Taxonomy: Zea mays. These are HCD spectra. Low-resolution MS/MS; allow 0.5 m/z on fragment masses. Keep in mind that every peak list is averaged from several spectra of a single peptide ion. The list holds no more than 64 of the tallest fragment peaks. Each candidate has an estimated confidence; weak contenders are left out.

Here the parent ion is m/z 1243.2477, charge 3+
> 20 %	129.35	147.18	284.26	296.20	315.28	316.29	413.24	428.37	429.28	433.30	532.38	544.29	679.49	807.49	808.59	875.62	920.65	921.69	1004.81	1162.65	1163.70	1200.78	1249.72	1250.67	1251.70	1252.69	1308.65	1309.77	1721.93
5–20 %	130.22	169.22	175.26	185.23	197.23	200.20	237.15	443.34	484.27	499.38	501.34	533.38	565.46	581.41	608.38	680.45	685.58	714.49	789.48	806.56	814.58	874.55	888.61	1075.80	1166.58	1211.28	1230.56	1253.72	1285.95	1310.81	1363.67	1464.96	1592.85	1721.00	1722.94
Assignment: PVVHVFQLSEDGPGEEPSEDDTLSSFN(deam)EWALPAK
ID confidence: good, 90%
Runners-up: PVVHVFQ(deam)LSEDGPGEEPSEDDTLSSFNEWALPAK, speculative, 10%
Calculated monoisotopic mass: 3726.7213 Da; Share of listed intensity explained: 46%; Cleavages seen: 18 of 33; Residues the ladder does not order: P1-V2, S9-D11, P13-E16, P17-T22, S24-N27, P32-A33
Labelled peaks (top candidate):
y1: 147.18
y3: 315.28
y4: 428.37
y5: 499.38
y6: 685.58
y7: 814.58
y11: 1250.67
y12: 1363.67
y18²⁺: 1004.81
b2: 197.23
b3: 296.20
b4: 433.30
b5: 532.38
b6: 679.49
b7: 807.49
b8: 920.65
b11: 1251.70
b12: 1308.65
b16: 1721.00
y2-H2O: 200.20
b7-H2O: 789.48
a2: 169.22
b5 isotope: 533.38
b11 isotope: 1252.69
b12 isotope: 1309.77